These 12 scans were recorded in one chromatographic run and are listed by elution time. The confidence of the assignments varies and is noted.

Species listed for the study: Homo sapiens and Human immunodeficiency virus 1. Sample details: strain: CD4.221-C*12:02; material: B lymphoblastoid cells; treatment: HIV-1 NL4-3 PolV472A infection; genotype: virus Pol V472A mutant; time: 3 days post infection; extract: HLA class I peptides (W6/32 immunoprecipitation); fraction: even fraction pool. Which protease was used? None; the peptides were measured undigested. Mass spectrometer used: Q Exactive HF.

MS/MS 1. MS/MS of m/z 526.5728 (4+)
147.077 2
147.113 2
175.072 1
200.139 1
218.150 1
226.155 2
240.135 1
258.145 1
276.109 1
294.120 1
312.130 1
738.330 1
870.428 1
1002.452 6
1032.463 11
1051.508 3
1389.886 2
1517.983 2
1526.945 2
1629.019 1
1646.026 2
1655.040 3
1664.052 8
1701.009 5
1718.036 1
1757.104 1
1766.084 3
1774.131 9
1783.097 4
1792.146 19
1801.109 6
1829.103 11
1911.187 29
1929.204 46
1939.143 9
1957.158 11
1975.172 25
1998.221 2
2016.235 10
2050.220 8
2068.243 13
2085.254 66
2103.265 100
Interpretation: SSHKTFRIKRFLAKKQK (0.90)
PTMs: none | Theoretical neutral mass: 2102.2589 Da | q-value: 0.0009 | Precursor neutral mass: 2102.262 Da | Residues the ladder does not order: T5-K14
Ion assignments:
147.077 2 a_2
147.113 2 y_1
175.072 1 b_2
200.139 1 ?
218.150 1 ?
226.155 2 ?
240.135 1 ?
258.145 1 y_2-NH3
276.109 1 ?
294.120 1 b_3-H2O
312.130 1 b_3
738.330 1 ?
870.428 1 ?
1002.452 6 ?
1032.463 11 ?
1051.508 3 ?
1389.886 2 ?
1517.983 2 ?
1526.945 2 ?
1629.019 1 ?
1646.026 2 y_13-H2O
1655.040 3 ?
1664.052 8 y_13
1701.009 5 b_14
1718.036 1 ?
1757.104 1 ?
1766.084 3 ?
1774.131 9 y_14-H2O
1783.097 4 ?
1792.146 19 y_14
1801.109 6 a_15
1829.103 11 b_15
1911.187 29 y_15-H2O
1929.204 46 y_15
1939.143 9 b_16-H2O
1957.158 11 b_16
1975.172 25 ?
1998.221 2 y_16-H2O
2016.235 10 y_16
2050.220 8 ?
2068.243 13 ?
2085.254 66 ?
2103.265 100 p

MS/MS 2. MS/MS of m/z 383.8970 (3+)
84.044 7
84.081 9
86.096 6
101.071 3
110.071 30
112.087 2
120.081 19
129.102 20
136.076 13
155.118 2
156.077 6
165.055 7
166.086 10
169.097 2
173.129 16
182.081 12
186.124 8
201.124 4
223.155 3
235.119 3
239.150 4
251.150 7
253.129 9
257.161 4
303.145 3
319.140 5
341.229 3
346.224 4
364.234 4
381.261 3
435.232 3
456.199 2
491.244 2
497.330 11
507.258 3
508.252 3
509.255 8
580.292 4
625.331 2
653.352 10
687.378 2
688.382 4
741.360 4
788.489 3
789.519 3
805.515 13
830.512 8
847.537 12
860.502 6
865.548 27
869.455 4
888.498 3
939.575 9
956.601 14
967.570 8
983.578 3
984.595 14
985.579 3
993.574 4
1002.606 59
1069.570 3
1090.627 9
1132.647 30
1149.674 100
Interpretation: RAIRPPRHF (0.99)
PTMs: none | Theoretical neutral mass: 1148.6679 Da | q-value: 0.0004 | Precursor neutral mass: 1148.669 Da | Residues the ladder does not order: A2-I3
Ion assignments:
84.044 7 ?
84.081 9 ?
86.096 6 immonium L/I
101.071 3 ?
110.071 30 immonium H
112.087 2 immonium R-NH3
120.081 19 immonium F
129.102 20 ?
136.076 13 ?
155.118 2 ?
156.077 6 ?
165.055 7 ?
166.086 10 y_1
169.097 2 ?
173.129 16 ?
182.081 12 ?
186.124 8 ?
201.124 4 ?
223.155 3 ?
235.119 3 ?
239.150 4 ?
251.150 7 ?
253.129 9 ?
257.161 4 ?
303.145 3 y_2
319.140 5 ?
341.229 3 b_3
346.224 4 b_6^2+
364.234 4 ?
381.261 3 ?
435.232 3 ?
456.199 2 ?
491.244 2 ?
497.330 11 b_4
507.258 3 ?
508.252 3 ?
509.255 8 ?
580.292 4 ?
625.331 2 ?
653.352 10 y_5
687.378 2 ?
688.382 4 ?
741.360 4 ?
788.489 3 ?
789.519 3 ?
805.515 13 ?
830.512 8 b_7-NH3
847.537 12 b_7
860.502 6 ?
865.548 27 ?
869.455 4 ?
888.498 3 ?
939.575 9 ?
956.601 14 a_8
967.570 8 b_8-NH3
983.578 3 ?
984.595 14 b_8
985.579 3 ?
993.574 4 y_8
1002.606 59 ?
1069.570 3 ?
1090.627 9 ?
1132.647 30 ?
1149.674 100 p

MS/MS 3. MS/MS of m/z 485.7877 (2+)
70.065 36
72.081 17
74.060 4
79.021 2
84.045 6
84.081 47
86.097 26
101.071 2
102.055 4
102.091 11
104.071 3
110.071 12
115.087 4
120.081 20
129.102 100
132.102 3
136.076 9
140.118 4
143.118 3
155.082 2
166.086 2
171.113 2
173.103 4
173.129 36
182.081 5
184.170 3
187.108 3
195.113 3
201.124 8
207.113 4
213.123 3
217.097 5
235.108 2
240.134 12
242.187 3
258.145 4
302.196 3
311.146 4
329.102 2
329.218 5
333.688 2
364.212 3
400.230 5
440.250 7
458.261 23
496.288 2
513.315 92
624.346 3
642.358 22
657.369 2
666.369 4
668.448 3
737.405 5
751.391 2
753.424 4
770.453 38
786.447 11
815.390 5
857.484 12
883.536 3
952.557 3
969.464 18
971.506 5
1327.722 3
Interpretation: SLKEPGARL (0.99)
PTMs: none | Theoretical neutral mass: 969.5607 Da | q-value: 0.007 | Precursor neutral mass: 969.561 Da | Residues the ladder does not order: P5-R8
Ion assignments:
70.065 36 immonium P
72.081 17 ?
74.060 4 ?
79.021 2 ?
84.045 6 immonium E-H2O
84.081 47 immonium K-NH3
86.097 26 immonium L/I
101.071 2 ?
102.055 4 immonium E
102.091 11 ?
104.071 3 ?
110.071 12 ?
115.087 4 ?
120.081 20 ?
129.102 100 ?
132.102 3 y_1
136.076 9 ?
140.118 4 ?
143.118 3 ?
155.082 2 internal-PG
166.086 2 ?
171.113 2 ?
173.103 4 ?
173.129 36 a_2
182.081 5 ?
184.170 3 ?
187.108 3 ?
195.113 3 ?
201.124 8 b_2
207.113 4 ?
213.123 3 ?
217.097 5 ?
235.108 2 ?
240.134 12 internal-KE-H2O
242.187 3 internal-LK
258.145 4 internal-KE
302.196 3 ?
311.146 4 ?
329.102 2 ?
329.218 5 b_3
333.688 2 ?
364.212 3 ?
400.230 5 ?
440.250 7 b_4-H2O
458.261 23 b_4
496.288 2 y_5-NH3
513.315 92 y_5
624.346 3 y_6-H2O
642.358 22 y_6
657.369 2 ?
666.369 4 ?
668.448 3 ?
737.405 5 ?
751.391 2 ?
753.424 4 y_7-NH3
770.453 38 y_7
786.447 11 ?
815.390 5 ?
857.484 12 ?
883.536 3 y_8
952.557 3 ?
969.464 18 ?
971.506 5 ?
1327.722 3 ?

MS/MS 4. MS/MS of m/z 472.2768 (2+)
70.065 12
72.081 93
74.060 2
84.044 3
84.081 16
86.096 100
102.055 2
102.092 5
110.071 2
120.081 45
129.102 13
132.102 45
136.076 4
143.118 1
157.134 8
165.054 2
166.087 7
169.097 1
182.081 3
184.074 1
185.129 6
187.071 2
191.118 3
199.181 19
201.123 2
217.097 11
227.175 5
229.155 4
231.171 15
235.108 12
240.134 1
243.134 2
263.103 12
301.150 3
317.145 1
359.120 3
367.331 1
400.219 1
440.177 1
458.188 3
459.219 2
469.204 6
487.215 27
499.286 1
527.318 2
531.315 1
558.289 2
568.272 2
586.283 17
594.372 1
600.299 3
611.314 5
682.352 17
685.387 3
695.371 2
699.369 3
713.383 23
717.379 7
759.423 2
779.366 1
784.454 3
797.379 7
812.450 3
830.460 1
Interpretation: LIKGDGEVL (0.99)
PTMs: none | Theoretical neutral mass: 942.5386 Da | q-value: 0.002 | Precursor neutral mass: 942.539 Da | Residues the ladder does not order: K3-D5, G6-E7
Ion assignments:
70.065 12 ?
72.081 93 immonium V
74.060 2 ?
84.044 3 immonium E-H2O
84.081 16 immonium K-NH3
86.096 100 immonium L/I
102.055 2 immonium E
102.092 5 ?
110.071 2 ?
120.081 45 ?
129.102 13 ?
132.102 45 y_1
136.076 4 ?
143.118 1 ?
157.134 8 ?
165.054 2 ?
166.087 7 ?
169.097 1 ?
182.081 3 ?
184.074 1 ?
185.129 6 ?
187.071 2 internal-GE
191.118 3 ?
199.181 19 a_2
201.123 2 ?
217.097 11 ?
227.175 5 b_2
229.155 4 ?
231.171 15 y_2
235.108 12 ?
240.134 1 ?
243.134 2 ?
263.103 12 ?
301.150 3 internal-KGD
317.145 1 ?
359.120 3 internal-GDGE
367.331 1 ?
400.219 1 ?
440.177 1 ?
458.188 3 ?
459.219 2 ?
469.204 6 ?
487.215 27 ?
499.286 1 ?
527.318 2 b_5
531.315 1 ?
558.289 2 ?
568.272 2 ?
586.283 17 ?
594.372 1 ?
600.299 3 ?
611.314 5 ?
682.352 17 ?
685.387 3 a_7
695.371 2 b_7-H2O
699.369 3 y_7-H2O
713.383 23 b_7
717.379 7 y_7
759.423 2 ?
779.366 1 ?
784.454 3 a_8
797.379 7 ?
812.450 3 b_8
830.460 1 y_8

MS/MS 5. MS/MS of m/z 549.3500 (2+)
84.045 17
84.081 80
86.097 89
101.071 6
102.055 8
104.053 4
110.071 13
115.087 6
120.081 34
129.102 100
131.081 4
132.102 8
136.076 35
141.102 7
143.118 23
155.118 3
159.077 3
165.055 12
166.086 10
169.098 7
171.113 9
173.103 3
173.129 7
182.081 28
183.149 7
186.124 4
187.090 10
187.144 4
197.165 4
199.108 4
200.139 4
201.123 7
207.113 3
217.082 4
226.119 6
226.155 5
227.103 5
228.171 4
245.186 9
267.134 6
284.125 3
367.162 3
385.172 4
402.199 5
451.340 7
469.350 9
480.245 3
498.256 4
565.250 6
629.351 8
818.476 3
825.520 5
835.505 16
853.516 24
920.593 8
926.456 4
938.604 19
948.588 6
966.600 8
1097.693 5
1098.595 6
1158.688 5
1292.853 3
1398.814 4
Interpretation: KVKIPEGTIL (0.90)
PTMs: none | Theoretical neutral mass: 1096.6856 Da | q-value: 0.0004 | Precursor neutral mass: 1096.685 Da | Residues the ladder does not order: K1-V2, K3-I4, P5-T8
Ion assignments:
84.045 17 immonium E-H2O
84.081 80 immonium K-NH3
86.097 89 immonium L/I
101.071 6 ?
102.055 8 immonium E
104.053 4 ?
110.071 13 ?
115.087 6 ?
120.081 34 ?
129.102 100 ?
131.081 4 ?
132.102 8 y_1
136.076 35 ?
141.102 7 ?
143.118 23 ?
155.118 3 ?
159.077 3 ?
165.055 12 ?
166.086 10 ?
169.098 7 ?
171.113 9 ?
173.103 3 ?
173.129 7 ?
182.081 28 ?
183.149 7 ?
186.124 4 ?
187.090 10 ?
187.144 4 ?
197.165 4 ?
199.108 4 ?
200.139 4 ?
201.123 7 ?
207.113 3 ?
217.082 4 ?
226.119 6 ?
226.155 5 ?
227.103 5 ?
228.171 4 b_2
245.186 9 y_2
267.134 6 ?
284.125 3 internal-PEG
367.162 3 ?
385.172 4 internal-PEGT
402.199 5 ?
451.340 7 b_4-H2O
469.350 9 b_4
480.245 3 ?
498.256 4 internal-PEGTI
565.250 6 ?
629.351 8 y_6
818.476 3 ?
825.520 5 a_8
835.505 16 b_8-H2O
853.516 24 b_8
920.593 8 ?
926.456 4 ?
938.604 19 a_9
948.588 6 b_9-H2O
966.600 8 b_9
1097.693 5 p
1098.595 6 ?
1158.688 5 ?
1292.853 3 ?
1398.814 4 ?

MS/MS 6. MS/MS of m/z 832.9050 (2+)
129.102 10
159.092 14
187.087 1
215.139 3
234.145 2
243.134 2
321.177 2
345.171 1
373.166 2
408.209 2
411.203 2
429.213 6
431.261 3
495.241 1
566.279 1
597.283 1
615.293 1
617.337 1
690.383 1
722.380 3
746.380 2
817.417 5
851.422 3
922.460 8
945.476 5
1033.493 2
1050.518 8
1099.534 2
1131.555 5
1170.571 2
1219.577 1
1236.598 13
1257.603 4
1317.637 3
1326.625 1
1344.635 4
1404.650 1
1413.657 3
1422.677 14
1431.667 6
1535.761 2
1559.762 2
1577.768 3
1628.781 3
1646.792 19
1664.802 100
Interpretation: ELWWQAERASSSKS (0.99)
PTMs: none | Theoretical neutral mass: 1663.7954 Da | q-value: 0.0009 | Precursor neutral mass: 1663.795 Da | Residues the ladder does not order: none
Ion assignments:
129.102 10 ?
159.092 14 immonium W
187.087 1 ?
215.139 3 a_2
234.145 2 y_2
243.134 2 b_2
321.177 2 y_3
345.171 1 internal-WW-CO
373.166 2 internal-WW
408.209 2 y_4
411.203 2 b_3-H2O
429.213 6 b_3
431.261 3 ?
495.241 1 y_5
566.279 1 y_6
597.283 1 b_4-H2O
615.293 1 b_4
617.337 1 ?
690.383 1 ?
722.380 3 y_7
746.380 2 ?
817.417 5 ?
851.422 3 y_8
922.460 8 y_9
945.476 5 ?
1033.493 2 y_10-NH3
1050.518 8 y_10
1099.534 2 b_8
1131.555 5 ?
1170.571 2 b_9
1219.577 1 y_11-NH3
1236.598 13 y_11
1257.603 4 b_10
1317.637 3 ?
1326.625 1 b_11-H2O
1344.635 4 b_11
1404.650 1 ?
1413.657 3 b_12-H2O
1422.677 14 y_12
1431.667 6 b_12
1535.761 2 y_13
1559.762 2 b_13
1577.768 3 ?
1628.781 3 ?
1646.792 19 ?
1664.802 100 p

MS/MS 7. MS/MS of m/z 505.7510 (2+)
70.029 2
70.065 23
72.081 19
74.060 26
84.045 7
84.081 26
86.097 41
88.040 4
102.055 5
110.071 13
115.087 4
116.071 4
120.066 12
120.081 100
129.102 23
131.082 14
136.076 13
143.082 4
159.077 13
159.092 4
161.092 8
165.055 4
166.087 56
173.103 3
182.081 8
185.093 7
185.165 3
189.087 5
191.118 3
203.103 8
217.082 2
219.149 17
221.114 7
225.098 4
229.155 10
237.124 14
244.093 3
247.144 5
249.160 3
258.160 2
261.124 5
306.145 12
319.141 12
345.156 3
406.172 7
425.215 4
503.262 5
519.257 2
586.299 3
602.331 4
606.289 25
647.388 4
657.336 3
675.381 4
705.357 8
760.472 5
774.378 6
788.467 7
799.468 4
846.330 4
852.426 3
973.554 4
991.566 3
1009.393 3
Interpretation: TSKWVGDAF (0.99)
PTMs: none | Theoretical neutral mass: 1009.4869 Da | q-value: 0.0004 | Precursor neutral mass: 1009.487 Da | Residues the ladder does not order: T1-S2, K3-W4, G6-D7
Ion assignments:
70.029 2 ?
70.065 23 ?
72.081 19 immonium V
74.060 26 a_1
84.045 7 ?
84.081 26 immonium K-NH3
86.097 41 ?
88.040 4 immonium D
102.055 5 ?
110.071 13 ?
115.087 4 ?
116.071 4 ?
120.066 12 ?
120.081 100 immonium F
129.102 23 ?
131.082 14 ?
136.076 13 ?
143.082 4 ?
159.077 13 ?
159.092 4 immonium W
161.092 8 a_2
165.055 4 ?
166.087 56 y_1
173.103 3 ?
182.081 8 ?
185.093 7 ?
185.165 3 ?
189.087 5 b_2
191.118 3 ?
203.103 8 ?
217.082 2 ?
219.149 17 ?
221.114 7 ?
225.098 4 ?
229.155 10 ?
237.124 14 y_2
244.093 3 internal-GDA
247.144 5 ?
249.160 3 ?
258.160 2 ?
261.124 5 ?
306.145 12 ?
319.141 12 ?
345.156 3 ?
406.172 7 ?
425.215 4 ?
503.262 5 b_4
519.257 2 ?
586.299 3 ?
602.331 4 b_5
606.289 25 ?
647.388 4 ?
657.336 3 ?
675.381 4 ?
705.357 8 ?
760.472 5 ?
774.378 6 b_7
788.467 7 ?
799.468 4 ?
846.330 4 ?
852.426 3 ?
973.554 4 ?
991.566 3 ?
1009.393 3 ?

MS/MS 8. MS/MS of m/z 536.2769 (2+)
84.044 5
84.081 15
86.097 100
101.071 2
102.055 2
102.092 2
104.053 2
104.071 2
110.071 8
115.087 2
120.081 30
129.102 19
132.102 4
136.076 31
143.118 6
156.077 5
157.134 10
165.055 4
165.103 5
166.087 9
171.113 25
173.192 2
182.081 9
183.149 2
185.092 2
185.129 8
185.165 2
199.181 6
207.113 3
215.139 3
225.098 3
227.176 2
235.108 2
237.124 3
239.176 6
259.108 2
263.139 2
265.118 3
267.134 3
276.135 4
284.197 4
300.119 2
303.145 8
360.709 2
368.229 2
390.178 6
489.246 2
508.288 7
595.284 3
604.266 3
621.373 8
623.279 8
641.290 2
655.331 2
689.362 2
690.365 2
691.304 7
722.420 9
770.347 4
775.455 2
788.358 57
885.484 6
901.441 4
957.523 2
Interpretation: VAIPSDVSHF (0.99)
PTMs: none | Theoretical neutral mass: 1070.5397 Da | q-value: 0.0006 | Precursor neutral mass: 1070.539 Da | Residues the ladder does not order: V1-A2, S5-D6
Ion assignments:
84.044 5 ?
84.081 15 ?
86.097 100 immonium L/I
101.071 2 ?
102.055 2 ?
102.092 2 ?
104.053 2 ?
104.071 2 ?
110.071 8 immonium H
115.087 2 ?
120.081 30 immonium F
129.102 19 ?
132.102 4 ?
136.076 31 ?
143.118 6 a_2
156.077 5 ?
157.134 10 internal-AI-CO
165.055 4 ?
165.103 5 ?
166.087 9 y_1
171.113 25 b_2
173.192 2 ?
182.081 9 ?
183.149 2 ?
185.092 2 internal-PS
185.129 8 internal-AI
185.165 2 ?
199.181 6 ?
207.113 3 ?
215.139 3 ?
225.098 3 internal-SH
227.176 2 ?
235.108 2 ?
237.124 3 ?
239.176 6 ?
259.108 2 ?
263.139 2 ?
265.118 3 ?
267.134 3 ?
276.135 4 ?
284.197 4 b_3
300.119 2 internal-PSD
303.145 8 y_2
360.709 2 ?
368.229 2 ?
390.178 6 y_3
489.246 2 y_4
508.288 7 ?
595.284 3 ?
604.266 3 ?
621.373 8 ?
623.279 8 internal-PSDVSH
641.290 2 ?
655.331 2 ?
689.362 2 ?
690.365 2 ?
691.304 7 y_6
722.420 9 ?
770.347 4 y_7-H2O
775.455 2 ?
788.358 57 y_7
885.484 6 ?
901.441 4 y_8
957.523 2 ?

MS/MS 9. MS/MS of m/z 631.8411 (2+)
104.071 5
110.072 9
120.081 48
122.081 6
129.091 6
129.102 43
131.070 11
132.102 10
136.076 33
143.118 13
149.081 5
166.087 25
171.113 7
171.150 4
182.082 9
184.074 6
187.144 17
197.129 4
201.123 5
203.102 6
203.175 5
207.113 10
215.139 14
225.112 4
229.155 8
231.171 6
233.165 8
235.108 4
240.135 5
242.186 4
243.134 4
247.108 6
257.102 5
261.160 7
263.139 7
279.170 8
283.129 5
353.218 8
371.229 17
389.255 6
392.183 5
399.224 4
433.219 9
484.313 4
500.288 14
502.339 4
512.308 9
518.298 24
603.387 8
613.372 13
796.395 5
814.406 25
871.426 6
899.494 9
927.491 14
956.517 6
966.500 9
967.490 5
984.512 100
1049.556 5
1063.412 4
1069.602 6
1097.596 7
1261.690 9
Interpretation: EIRDVSNLGIF (0.99)
PTMs: none | Theoretical neutral mass: 1261.6667 Da | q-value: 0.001 | Precursor neutral mass: 1261.668 Da | Residues the ladder does not order: E1-I2, R3-N7
Ion assignments:
104.071 5 ?
110.072 9 ?
120.081 48 immonium F
122.081 6 ?
129.091 6 ?
129.102 43 ?
131.070 11 ?
132.102 10 ?
136.076 33 ?
143.118 13 ?
149.081 5 ?
166.087 25 y_1
171.113 7 ?
171.150 4 ?
182.082 9 ?
184.074 6 ?
187.144 17 ?
197.129 4 ?
201.123 5 ?
203.102 6 ?
203.175 5 ?
207.113 10 ?
215.139 14 a_2
225.112 4 ?
229.155 8 ?
231.171 6 ?
233.165 8 ?
235.108 4 ?
240.135 5 ?
242.186 4 ?
243.134 4 b_2
247.108 6 ?
257.102 5 ?
261.160 7 y_2-H2O
263.139 7 ?
279.170 8 y_2
283.129 5 ?
353.218 8 ?
371.229 17 ?
389.255 6 ?
392.183 5 ?
399.224 4 ?
433.219 9 ?
484.313 4 ?
500.288 14 ?
502.339 4 ?
512.308 9 ?
518.298 24 ?
603.387 8 ?
613.372 13 ?
796.395 5 b_7-H2O
814.406 25 b_7
871.426 6 ?
899.494 9 a_8
927.491 14 b_8
956.517 6 a_9
966.500 9 b_9-H2O
967.490 5 b_9-NH3
984.512 100 b_9
1049.556 5 ?
1063.412 4 ?
1069.602 6 a_10
1097.596 7 b_10
1261.690 9 ?

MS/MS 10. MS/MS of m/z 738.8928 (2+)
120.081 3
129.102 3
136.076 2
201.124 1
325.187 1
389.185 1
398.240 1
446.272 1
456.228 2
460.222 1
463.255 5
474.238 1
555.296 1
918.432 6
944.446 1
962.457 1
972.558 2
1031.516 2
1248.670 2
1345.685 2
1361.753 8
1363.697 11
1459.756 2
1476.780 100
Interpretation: DIFERIAGEASRL (0.90)
PTMs: none | Theoretical neutral mass: 1475.7732 Da | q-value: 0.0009 | Precursor neutral mass: 1475.771 Da | Residues the ladder does not order: F3-E4, R5-E9, A10-R12
Ion assignments:
120.081 3 immonium F
129.102 3 ?
136.076 2 ?
201.124 1 a_2
325.187 1 ?
389.185 1 ?
398.240 1 ?
446.272 1 y_4
456.228 2 ?
460.222 1 ?
463.255 5 ?
474.238 1 ?
555.296 1 ?
918.432 6 ?
944.446 1 ?
962.457 1 ?
972.558 2 y_9
1031.516 2 b_9
1248.670 2 y_11
1345.685 2 b_12
1361.753 8 y_12
1363.697 11 ?
1459.756 2 ?
1476.780 100 p

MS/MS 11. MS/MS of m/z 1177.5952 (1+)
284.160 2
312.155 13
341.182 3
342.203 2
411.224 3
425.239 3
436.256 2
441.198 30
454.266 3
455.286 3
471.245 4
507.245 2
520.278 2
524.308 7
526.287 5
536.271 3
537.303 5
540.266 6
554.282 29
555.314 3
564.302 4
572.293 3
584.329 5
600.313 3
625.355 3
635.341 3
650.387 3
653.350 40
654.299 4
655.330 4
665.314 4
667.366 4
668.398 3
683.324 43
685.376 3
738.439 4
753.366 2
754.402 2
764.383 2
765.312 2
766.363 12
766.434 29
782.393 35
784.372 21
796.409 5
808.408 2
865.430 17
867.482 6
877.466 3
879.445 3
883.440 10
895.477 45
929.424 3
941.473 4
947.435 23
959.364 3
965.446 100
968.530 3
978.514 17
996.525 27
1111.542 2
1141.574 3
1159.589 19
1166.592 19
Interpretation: VIPDVELETY (0.99)
PTMs: none | Theoretical neutral mass: 1176.5914 Da | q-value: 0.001 | Precursor neutral mass: 1176.588 Da | Residues the ladder does not order: V1-I2, P3-D4
Ion assignments:
284.160 2 ?
312.155 13 internal-PDV
341.182 3 ?
342.203 2 internal-VEL
411.224 3 ?
425.239 3 b_4
436.256 2 ?
441.198 30 internal-PDVE
454.266 3 ?
455.286 3 ?
471.245 4 internal-VELE
507.245 2 y_4-H2O
520.278 2 ?
524.308 7 b_5
526.287 5 ?
536.271 3 ?
537.303 5 ?
540.266 6 ?
554.282 29 internal-PDVEL
555.314 3 ?
564.302 4 ?
572.293 3 ?
584.329 5 ?
600.313 3 ?
625.355 3 a_6
635.341 3 b_6-H2O
650.387 3 ?
653.350 40 b_6
654.299 4 y_5
655.330 4 ?
665.314 4 ?
667.366 4 ?
668.398 3 ?
683.324 43 internal-PDVELE
685.376 3 ?
738.439 4 a_7
753.366 2 y_6
754.402 2 ?
764.383 2 ?
765.312 2 ?
766.363 12 ?
766.434 29 b_7
782.393 35 ?
784.372 21 ?
796.409 5 ?
808.408 2 ?
865.430 17 ?
867.482 6 a_8
877.466 3 b_8-H2O
879.445 3 ?
883.440 10 ?
895.477 45 b_8
929.424 3 ?
941.473 4 ?
947.435 23 y_8-H2O
959.364 3 ?
965.446 100 y_8
968.530 3 a_9
978.514 17 b_9-H2O
996.525 27 b_9
1111.542 2 ?
1141.574 3 ?
1159.589 19 p-H2O
1166.592 19 ?

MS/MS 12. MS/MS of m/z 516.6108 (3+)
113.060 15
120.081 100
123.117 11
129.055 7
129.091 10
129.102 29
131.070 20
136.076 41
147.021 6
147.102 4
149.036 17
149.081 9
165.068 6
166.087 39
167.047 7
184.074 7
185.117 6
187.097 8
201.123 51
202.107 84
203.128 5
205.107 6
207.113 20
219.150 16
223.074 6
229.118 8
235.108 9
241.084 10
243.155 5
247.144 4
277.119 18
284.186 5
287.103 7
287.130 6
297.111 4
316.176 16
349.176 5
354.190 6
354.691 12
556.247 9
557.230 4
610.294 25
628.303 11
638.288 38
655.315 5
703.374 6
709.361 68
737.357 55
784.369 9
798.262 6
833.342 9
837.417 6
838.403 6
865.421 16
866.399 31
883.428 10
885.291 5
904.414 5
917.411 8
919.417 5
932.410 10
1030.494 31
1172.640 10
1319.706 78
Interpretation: DIFERIAGEASRLA (0.60)
Precursor neutral mass: 1546.811 Da
Ion assignments:
113.060 15 ?
120.081 100 immonium F
123.117 11 ?
129.055 7 ?
129.091 10 ?
129.102 29 ?
131.070 20 ?
136.076 41 ?
147.021 6 ?
147.102 4 ?
149.036 17 ?
149.081 9 ?
165.068 6 ?
166.087 39 ?
167.047 7 ?
184.074 7 ?
185.117 6 ?
187.097 8 ?
201.123 51 a_2
202.107 84 ?
203.128 5 ?
205.107 6 ?
207.113 20 ?
219.150 16 ?
223.074 6 ?
229.118 8 b_2
235.108 9 ?
241.084 10 ?
243.155 5 ?
247.144 4 ?
277.119 18 ?
284.186 5 ?
287.103 7 ?
287.130 6 ?
297.111 4 ?
316.176 16 ?
349.176 5 ?
354.190 6 ?
354.691 12 ?
556.247 9 ?
557.230 4 ?
610.294 25 ?
628.303 11 ?
638.288 38 ?
655.315 5 ?
703.374 6 y_7
709.361 68 ?
737.357 55 ?
784.369 9 ?
798.262 6 ?
833.342 9 ?
837.417 6 ?
838.403 6 ?
865.421 16 ?
866.399 31 ?
883.428 10 ?
885.291 5 ?
904.414 5 ?
917.411 8 ?
919.417 5 ?
932.410 10 ?
1030.494 31 ?
1172.640 10 y_11
1319.706 78 y_12